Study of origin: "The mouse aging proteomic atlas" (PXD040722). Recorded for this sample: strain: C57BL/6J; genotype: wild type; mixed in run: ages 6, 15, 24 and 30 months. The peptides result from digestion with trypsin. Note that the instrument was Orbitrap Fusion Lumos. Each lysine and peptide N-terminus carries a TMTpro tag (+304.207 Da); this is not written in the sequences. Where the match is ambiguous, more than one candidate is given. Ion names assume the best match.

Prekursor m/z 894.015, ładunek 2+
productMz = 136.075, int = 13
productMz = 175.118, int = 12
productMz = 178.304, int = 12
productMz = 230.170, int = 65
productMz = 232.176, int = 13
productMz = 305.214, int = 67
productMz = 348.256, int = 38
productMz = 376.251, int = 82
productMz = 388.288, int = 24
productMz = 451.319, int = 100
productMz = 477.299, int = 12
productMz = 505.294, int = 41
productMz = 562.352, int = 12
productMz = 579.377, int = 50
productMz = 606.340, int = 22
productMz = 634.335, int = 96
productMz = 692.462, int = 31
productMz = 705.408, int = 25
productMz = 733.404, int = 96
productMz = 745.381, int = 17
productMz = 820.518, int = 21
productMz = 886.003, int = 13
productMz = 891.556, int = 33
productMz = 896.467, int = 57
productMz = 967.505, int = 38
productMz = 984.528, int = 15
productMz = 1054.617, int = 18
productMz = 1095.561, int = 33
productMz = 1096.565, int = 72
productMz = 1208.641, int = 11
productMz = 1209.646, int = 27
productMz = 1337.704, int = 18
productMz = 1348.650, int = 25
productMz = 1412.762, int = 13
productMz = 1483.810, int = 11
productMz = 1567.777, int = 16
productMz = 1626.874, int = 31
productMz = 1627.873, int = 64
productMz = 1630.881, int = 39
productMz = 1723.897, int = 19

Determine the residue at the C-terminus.
The residue is lysine (K).

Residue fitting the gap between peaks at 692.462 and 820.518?
Gap: 128.056 | Match: glutamine (Q) | Residue mass: 128.059

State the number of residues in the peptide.
10 residues.

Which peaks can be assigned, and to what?
136.08 = immonium Y | 305.21 = whole tag | 348.26 = a1 | 376.25 = b1 | 451.32 = y1 | 477.30 = a2 | 505.29 = b2 | 562.35 = y2-NH3 | 579.38 = y2 | 606.34 = a3 | 634.34 = b3 | 692.46 = y3 | 705.41 = a4 | 733.40 = b4 | 820.52 = y4 | 891.56 = y5 | 896.47 = b5 | 967.51 = b6 | 1054.62 = y6 | 1095.56 = b7 | 1208.64 = b8

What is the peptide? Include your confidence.
AEEVYAQLQK [99%]

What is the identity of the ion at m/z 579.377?
Assignment for m/z 579.377: y2, i.e. the last 2 residues (QK), charge 1+.

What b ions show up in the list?
b1, b2, b3, b4, b5, b6, b7 and b8.